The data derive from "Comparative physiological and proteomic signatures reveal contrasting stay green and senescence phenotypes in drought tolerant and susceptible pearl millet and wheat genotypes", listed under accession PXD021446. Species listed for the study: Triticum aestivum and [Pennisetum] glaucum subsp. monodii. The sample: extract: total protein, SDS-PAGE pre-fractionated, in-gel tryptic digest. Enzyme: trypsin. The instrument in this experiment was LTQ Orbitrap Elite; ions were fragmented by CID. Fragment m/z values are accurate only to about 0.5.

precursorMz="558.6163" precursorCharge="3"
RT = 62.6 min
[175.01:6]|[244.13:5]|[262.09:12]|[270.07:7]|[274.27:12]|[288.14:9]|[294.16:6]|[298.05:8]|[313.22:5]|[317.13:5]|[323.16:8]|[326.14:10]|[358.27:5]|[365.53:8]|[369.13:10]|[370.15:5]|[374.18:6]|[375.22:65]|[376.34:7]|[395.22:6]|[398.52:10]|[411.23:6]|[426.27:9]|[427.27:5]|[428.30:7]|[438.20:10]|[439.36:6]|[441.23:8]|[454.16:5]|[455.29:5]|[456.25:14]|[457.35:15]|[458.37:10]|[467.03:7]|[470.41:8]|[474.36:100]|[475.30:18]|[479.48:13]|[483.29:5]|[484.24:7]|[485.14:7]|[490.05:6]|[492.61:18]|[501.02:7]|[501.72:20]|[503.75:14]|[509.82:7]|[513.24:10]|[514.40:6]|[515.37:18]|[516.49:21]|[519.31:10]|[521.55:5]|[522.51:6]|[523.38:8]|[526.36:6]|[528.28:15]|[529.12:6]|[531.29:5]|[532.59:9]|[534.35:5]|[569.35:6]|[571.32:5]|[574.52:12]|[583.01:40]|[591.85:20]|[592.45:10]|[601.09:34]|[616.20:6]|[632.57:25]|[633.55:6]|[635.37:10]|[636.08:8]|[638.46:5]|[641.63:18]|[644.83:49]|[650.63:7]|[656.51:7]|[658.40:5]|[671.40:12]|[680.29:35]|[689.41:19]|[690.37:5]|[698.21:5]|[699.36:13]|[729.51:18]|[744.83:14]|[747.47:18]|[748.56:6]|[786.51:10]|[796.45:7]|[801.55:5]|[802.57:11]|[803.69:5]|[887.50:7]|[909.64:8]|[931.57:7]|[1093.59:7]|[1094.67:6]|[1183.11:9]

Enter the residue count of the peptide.
16 residues in total.

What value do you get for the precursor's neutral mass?
The expression (m/z − 1.00728) × 3 evaluates to 1672.827 Da.

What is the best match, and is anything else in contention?
1) EGEASDKPIDSAVLSR	very strong

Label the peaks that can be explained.
* 474.36 = y4
* 375.22 = y3
* 644.83 = y12++
* 680.29 = y13++
* 601.09 = y11++ or b12++
* 632.57 = y6
* 591.85 = b12-H2O++ or y11-H2O++
* 689.41 = a7
* 475.30 = y4 13C
* 747.47 = y7
* 729.51 = y7-H2O
* 457.35 = y4-NH3
* 528.28 = y5-NH3
* 744.83 = y14++
* 456.25 = b5-H2O or y4-H2O
* 699.36 = b7-H2O
* 479.48 = y9++
* 262.09 = y2
* 369.13 = b4-H2O
* 288.14 = a3
* 376.34 = y3 13C
* 748.56 = y7 13C
* 633.55 = y6 13C
* 529.12 = y5-NH3 13C
* 571.32 = b6-H2O

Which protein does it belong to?
non-specific serine/threonine protein kinase (CAMPLR22A2D_LOCUS2142, A0A9R1ESM0, Triticum aestivum), residues 345 to 360 (not unique: other genes encoding it, 6).

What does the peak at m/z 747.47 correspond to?
The peak at m/z 747.47 comes from y7, that is, the last 7 residues (DSAVLSR), charge 1+.

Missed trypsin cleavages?
There are none.

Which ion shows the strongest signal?
m/z 474.36 is due to y4, that is, the last 4 residues (VLSR), charge 1+.